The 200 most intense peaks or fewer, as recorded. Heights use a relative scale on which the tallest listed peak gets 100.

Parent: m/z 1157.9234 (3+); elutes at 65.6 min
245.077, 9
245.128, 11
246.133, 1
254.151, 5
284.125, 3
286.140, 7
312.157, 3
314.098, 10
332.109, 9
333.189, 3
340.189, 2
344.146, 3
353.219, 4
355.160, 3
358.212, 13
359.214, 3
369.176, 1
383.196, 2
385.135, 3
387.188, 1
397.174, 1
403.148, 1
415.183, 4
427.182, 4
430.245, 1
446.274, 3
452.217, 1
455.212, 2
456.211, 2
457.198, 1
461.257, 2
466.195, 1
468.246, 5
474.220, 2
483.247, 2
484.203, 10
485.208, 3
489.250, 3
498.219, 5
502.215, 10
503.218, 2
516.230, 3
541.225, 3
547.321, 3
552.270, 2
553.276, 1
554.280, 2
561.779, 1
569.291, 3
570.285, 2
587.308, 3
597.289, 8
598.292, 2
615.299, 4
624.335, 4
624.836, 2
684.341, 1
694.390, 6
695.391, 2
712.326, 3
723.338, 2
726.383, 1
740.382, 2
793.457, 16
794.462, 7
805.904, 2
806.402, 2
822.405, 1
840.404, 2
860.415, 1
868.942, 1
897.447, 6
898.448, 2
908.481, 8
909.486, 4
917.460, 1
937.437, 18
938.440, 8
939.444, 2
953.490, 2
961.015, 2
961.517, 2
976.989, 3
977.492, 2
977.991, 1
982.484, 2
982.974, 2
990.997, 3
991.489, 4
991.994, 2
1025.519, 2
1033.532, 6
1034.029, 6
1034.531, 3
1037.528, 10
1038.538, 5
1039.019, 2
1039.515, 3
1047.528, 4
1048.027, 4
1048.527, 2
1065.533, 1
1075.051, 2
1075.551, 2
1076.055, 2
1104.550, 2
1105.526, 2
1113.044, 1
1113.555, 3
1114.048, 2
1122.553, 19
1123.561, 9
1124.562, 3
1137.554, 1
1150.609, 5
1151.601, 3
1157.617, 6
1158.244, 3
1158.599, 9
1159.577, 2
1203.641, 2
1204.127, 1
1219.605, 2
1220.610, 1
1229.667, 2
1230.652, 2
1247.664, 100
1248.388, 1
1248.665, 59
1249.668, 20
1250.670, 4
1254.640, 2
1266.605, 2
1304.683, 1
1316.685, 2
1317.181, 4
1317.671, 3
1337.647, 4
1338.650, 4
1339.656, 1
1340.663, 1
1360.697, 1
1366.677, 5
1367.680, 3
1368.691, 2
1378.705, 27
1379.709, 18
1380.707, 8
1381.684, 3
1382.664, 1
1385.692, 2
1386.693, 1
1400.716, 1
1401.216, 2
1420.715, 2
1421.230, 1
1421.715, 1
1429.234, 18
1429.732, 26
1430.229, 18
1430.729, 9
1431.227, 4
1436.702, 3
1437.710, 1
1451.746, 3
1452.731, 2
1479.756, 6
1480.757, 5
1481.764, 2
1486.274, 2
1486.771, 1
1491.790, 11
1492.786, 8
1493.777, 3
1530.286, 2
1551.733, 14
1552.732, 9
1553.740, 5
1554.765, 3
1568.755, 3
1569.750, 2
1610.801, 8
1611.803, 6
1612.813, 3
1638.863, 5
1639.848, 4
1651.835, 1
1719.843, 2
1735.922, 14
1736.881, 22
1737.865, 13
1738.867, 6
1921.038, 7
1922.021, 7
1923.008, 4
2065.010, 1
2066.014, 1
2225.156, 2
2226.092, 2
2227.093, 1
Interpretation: AVDESIPQPERDVDK(cam)PFLMPIEDVFTITGR, good, 90%
PTMs: carbamidomethylation on K15 | Theoretical neutral mass: 3470.7392 Da | Error: +2.6 ppm | From protein: Elongation factor Tu (tuf, A0ABY6ICY7) | Taxon: Streptomyces peucetius | Neutral mass: 3470.748 Da
Peaks accounted for: y3 = 333.189; y4 = 446.274; y5 = 547.321; y6 = 694.390; y7 = 793.457; y8 = 908.481; y9 = 1037.528; y10 = 1150.609; y11 = 1247.664; y11++ = 624.335; y12 = 1378.705; y13 = 1491.790; y14 = 1638.863; y15 = 1735.922; y16 = 1921.038; y16++ = 961.015; y20++ = 1203.641; y22++ = 1316.685; y24++ = 1429.234; b3 = 286.140; b4 = 415.183; b5 = 502.215; b6 = 615.299; b8 = 840.404; b12 = 1337.647; b13 = 1436.702; b14 = 1551.733; b16++ = 917.460; b17++ = 990.997; b18++ = 1047.528; b19++ = 1113.044; y12-H2O = 1360.697; y24-NH3++ = 1420.715; b4-H2O = 397.174; b5-H2O = 484.203; b6-H2O = 597.289; b8-H2O = 822.405; b15-NH3++ = 860.415; b17-NH3++ = 982.484; b18-NH3++ = 1039.019; a4 = 387.188; a5 = 474.220; a6 = 587.308; DE internal = 245.077; PF internal = 245.128; DES-H2O internal = 314.098; DES internal = 332.109; PIE internal = 340.189; VDE internal = 344.146; QPE internal = 355.160; PFL internal = 358.212; K(cam)PF internal = 430.245; PQPE internal = 452.217; PIED internal = 455.212; PFLM internal = 489.250; PIEDV internal = 554.280; PERDVD internal = 712.326; PF internal isotope = 246.133; PFL internal isotope = 359.214; b5-H2O isotope = 485.208; b5 isotope = 503.218; b6-H2O isotope = 598.292; y11++ isotope = 624.836; y6 isotope = 695.391; y7 isotope = 794.462; y8 isotope = 909.486; y16++ isotope = 961.517; y9 isotope = 1038.538; b18-NH3++ isotope = 1039.515; b18++ isotope = 1048.027; b18++ 2nd isotope = 1048.527; b19++ isotope = 1113.555; b19++ 2nd isotope = 1114.048; y11 isotope = 1248.665; y11 2nd isotope = 1249.668; y11 3rd isotope = 1250.670; y22++ isotope = 1317.181; b12 isotope = 1338.650; b12 2nd isotope = 1339.656; b12 3rd isotope = 1340.663; y12 isotope = 1379.709; y12 2nd isotope = 1380.707; y24++ isotope = 1429.732; y24++ 2nd isotope = 1430.229; y24++ 3rd isotope = 1430.729; b13 isotope = 1437.710; y13 isotope = 1492.786; y13 2nd isotope = 1493.777; b14 isotope = 1552.732; b14 2nd isotope = 1553.740

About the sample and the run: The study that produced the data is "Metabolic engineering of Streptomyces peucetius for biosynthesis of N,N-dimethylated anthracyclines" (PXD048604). Organism(s): Streptomyces peucetius subsp. caesius. enzyme=trypsin. Measured on Q Exactive HF (HCD).